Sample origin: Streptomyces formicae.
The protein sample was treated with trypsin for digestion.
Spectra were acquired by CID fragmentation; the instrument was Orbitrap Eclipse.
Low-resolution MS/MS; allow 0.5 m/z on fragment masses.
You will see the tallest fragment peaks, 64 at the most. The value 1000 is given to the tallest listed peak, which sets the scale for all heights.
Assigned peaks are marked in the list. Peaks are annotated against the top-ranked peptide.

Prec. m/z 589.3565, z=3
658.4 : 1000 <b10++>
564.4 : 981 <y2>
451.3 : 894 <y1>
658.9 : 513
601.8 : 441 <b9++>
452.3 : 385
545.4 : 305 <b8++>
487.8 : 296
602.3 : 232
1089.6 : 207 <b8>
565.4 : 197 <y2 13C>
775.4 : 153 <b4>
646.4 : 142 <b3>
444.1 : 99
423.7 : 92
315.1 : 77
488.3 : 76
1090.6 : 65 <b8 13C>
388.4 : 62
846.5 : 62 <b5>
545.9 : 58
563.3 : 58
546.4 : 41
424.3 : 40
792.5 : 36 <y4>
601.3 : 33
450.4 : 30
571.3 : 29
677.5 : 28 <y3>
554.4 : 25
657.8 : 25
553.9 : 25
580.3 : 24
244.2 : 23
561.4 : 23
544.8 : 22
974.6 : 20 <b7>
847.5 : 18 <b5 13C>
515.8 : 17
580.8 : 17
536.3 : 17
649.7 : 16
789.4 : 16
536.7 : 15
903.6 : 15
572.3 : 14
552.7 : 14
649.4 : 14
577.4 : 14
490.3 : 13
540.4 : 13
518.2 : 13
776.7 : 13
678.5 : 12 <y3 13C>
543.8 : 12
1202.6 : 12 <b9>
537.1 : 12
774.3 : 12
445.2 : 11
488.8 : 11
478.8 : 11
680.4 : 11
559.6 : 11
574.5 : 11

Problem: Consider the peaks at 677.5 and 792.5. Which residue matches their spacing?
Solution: That is a gap of 115.0, so it matches aspartate (D) (residue mass 115.0).

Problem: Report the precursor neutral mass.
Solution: By the relation M = (m/z − 1.00728) × 3, M is 1765.048 Da.

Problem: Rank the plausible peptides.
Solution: (+304.21)-DLIEAGADIIK(+304.21), 99%